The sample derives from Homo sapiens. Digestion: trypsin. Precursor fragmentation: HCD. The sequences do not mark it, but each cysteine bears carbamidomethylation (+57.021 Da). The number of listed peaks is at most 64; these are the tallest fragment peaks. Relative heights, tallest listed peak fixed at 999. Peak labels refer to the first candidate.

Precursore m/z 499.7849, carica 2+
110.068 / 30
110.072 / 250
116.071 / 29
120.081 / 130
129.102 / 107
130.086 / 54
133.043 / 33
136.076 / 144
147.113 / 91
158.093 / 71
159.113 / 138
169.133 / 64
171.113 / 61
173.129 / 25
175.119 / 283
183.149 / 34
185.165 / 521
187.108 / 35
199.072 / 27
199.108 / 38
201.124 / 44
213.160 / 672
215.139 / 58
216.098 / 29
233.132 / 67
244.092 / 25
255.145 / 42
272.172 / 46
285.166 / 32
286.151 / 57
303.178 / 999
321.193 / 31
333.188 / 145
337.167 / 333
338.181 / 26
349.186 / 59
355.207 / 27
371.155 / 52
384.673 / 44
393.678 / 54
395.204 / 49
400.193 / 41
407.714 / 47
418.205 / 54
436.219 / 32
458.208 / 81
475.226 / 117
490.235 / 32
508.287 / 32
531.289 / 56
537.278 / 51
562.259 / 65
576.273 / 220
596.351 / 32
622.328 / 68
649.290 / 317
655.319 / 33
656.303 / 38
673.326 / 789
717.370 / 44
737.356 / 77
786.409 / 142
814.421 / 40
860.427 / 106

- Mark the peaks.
  175.119: y1
303.178: y2
418.205: y3
475.226: y4
576.273: y5
673.326: y6
337.167: y6^2
786.409: y7
213.160: b2
158.093: y1-NH3
285.166: y2-H2O
286.151: y2-NH3
400.193: y3-H2O
655.319: y6-H2O
656.303: y6-NH3
185.165: a2
171.113: PT-CO internal
199.108: PT internal
216.098: N[Deamidated]Q-CO internal
244.092: N[Deamidated]Q internal
371.155: PTGN[Deamidated] internal

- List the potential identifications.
  VLLPTGN[Deamidated]QR
Assignment confidence: confident

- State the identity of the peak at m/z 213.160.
  m/z: 213.160 | Ion: b2 | Description: the first 2 residues (VL), charge 1+